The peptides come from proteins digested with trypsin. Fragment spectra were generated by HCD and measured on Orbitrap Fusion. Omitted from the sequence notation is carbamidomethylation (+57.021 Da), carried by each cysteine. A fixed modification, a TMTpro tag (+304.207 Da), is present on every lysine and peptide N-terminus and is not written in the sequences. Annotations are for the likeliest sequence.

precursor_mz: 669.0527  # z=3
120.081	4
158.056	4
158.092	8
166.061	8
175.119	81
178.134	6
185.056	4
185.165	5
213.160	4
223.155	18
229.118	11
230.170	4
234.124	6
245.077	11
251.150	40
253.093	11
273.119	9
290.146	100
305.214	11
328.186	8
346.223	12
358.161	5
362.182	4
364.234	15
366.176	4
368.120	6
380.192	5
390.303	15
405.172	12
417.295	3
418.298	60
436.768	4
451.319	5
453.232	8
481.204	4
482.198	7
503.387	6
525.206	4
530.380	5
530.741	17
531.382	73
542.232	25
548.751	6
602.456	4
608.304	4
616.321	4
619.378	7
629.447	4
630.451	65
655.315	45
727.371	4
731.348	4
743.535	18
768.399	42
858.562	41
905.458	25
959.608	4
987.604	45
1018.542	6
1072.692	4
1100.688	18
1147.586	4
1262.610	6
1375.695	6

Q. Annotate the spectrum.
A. 290.15 (y2), 175.12 (y1), 531.38 (b2), 630.45 (b3), 418.30 (b1), 655.32 (y5), 987.60 (b6), 768.40 (y6), 858.56 (b5), 251.15 (int. IH), 542.23 (y4), 905.46 (y7), 1100.69 (b7), 223.16 (int. IH-28), 743.54 (b4), 364.23 (int. IHL), 390.30 (a1), 405.17 (y3), 229.12 (int. LD), 253.09 (int. HD), 305.21 (whole tag), 245.08 (int. DE), 273.12 (y2-17), 453.23 (y7^2), 158.09 (y1-17), 328.19 (int. VLD), 619.38 (b8^2), 1018.54 (y8), 368.12 (int. HDD), 1375.70 (y11), 503.39 (a2), 1262.61 (y10), 358.16 (int. LDE), 185.17 (int. IV-28), 380.19 (int. EIH), 525.21 (y4-17), 366.18 (int. LHD), 959.61 (a6), 1147.59 (y9), 213.16 (int. IV), 602.46 (a3), 362.18 (int. EIH-18), 1072.69 (a7), 481.20 (int. LHDD)

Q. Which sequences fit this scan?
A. LIVLDEIHLLHDDR (99%)